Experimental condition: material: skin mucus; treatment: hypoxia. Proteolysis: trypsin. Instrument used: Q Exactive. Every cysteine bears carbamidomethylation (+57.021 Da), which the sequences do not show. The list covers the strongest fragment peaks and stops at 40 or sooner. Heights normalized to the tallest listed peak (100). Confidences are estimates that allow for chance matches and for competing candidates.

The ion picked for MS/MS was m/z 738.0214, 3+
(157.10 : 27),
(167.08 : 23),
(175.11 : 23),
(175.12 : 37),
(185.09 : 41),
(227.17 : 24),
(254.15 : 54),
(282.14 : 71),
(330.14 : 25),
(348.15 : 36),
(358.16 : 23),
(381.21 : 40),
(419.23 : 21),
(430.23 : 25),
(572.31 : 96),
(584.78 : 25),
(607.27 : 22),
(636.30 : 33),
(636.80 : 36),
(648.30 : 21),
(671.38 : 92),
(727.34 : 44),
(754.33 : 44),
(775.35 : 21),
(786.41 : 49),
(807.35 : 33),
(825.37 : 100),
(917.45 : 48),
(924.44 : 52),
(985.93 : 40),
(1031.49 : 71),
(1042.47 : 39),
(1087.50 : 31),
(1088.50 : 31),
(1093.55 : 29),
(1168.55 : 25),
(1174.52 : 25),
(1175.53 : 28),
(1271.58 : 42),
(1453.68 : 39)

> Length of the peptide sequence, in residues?
19 residues.

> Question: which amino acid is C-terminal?
R, that is, arginine.

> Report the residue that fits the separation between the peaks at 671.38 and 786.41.
The step is 115.03; aspartate (D) has residue mass 115.03 and matches it.

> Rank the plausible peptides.
KLEDICPSTHNMDVPNVSR 99%

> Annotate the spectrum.
157.10 int PS-CO, 167.08 int PS-H2O, 175.12 y1, 185.09 int PS, 358.16 int LED, 572.31 y5, 584.78 y10^2, 648.30 b11^2, 671.38 y6, 727.34 y13^2, 786.41 y7, 807.35 y14^2, 917.45 y8, 985.93 y17^2, 1031.49 y9, 1042.47 y18^2, 1168.55 y10, 1453.68 y13

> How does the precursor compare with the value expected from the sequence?
Using the theoretical m/z of 738.0210, one obtains an error of +0.5 ppm.